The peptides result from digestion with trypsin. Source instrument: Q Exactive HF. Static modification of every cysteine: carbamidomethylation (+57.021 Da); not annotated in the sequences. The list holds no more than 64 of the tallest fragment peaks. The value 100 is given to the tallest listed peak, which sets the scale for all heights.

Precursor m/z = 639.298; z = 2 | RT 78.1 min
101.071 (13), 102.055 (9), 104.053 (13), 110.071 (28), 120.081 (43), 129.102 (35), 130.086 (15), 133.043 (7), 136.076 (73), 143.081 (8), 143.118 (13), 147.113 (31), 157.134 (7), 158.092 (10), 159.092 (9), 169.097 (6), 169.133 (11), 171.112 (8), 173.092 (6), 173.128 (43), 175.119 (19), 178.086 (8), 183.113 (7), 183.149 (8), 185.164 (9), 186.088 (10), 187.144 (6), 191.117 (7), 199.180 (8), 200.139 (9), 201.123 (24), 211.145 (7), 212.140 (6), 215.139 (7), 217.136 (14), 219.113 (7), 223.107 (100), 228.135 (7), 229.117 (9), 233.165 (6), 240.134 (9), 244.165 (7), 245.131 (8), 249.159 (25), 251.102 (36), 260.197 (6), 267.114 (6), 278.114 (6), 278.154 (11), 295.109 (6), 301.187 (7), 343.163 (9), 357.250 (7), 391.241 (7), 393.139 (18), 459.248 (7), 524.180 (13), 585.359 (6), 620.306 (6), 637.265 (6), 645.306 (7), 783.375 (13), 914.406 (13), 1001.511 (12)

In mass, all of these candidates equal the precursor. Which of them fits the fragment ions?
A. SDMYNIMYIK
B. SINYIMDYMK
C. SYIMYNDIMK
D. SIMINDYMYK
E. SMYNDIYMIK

Pick C, SYIMYNDIMK. The number of matched b and y ions is 2 for A, 3 for B, 7 for C, 2 for D and 3 for E.

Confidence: confident
Peak assignments: 104.05 (imm M), 129.10 (y1-H2O), 130.09 (y1-NH3), 136.08 (imm Y), 147.11 (y1), 223.11 (a2), 251.10 (b2), 278.15 (y2), 343.16 (int(NDI)), 391.24 (y3), 393.14 (int(YND)), 524.18 (int(MYND)), 620.31 (y5), 783.38 (y6), 914.41 (y7)